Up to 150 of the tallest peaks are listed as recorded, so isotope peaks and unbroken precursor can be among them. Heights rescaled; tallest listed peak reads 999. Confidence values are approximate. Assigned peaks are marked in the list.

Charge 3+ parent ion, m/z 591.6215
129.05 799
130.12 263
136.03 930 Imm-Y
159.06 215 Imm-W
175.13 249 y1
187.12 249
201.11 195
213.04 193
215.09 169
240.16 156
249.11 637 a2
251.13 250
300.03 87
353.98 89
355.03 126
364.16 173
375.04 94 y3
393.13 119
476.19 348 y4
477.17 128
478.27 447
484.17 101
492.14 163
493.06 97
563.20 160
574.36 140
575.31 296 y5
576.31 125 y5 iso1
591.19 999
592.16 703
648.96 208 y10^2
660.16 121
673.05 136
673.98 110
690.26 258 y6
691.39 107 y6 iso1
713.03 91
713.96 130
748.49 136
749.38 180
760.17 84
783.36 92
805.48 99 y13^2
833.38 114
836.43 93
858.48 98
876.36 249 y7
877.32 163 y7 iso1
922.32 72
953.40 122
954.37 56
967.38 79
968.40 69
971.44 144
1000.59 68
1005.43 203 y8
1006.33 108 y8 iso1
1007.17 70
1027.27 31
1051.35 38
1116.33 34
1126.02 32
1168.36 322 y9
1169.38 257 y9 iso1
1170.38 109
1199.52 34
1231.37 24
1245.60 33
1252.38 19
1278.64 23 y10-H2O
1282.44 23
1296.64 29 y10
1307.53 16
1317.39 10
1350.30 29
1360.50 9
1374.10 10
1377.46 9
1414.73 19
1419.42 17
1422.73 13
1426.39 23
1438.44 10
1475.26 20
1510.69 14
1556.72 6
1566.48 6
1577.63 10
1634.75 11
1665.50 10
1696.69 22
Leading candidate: YLAEKYEWDVTEAR
ID confidence: 0.99
Molecular formula: C81H117N19O26; Share of listed intensity explained: 37%; Bond coverage: 10 of 13; Protein's organism: Xenopus laevis

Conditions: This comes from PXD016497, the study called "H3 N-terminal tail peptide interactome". Organism: Xenopus laevis. Experimental condition: material: egg extract; extract: biotinylated H3.3 N-terminal tail peptide pull-down, streptavidin beads. Protease used: trypsin. MS2 spectra: HCD, acquired on Orbitrap Fusion. Expect fragment mass errors of up to 0.5 m/z.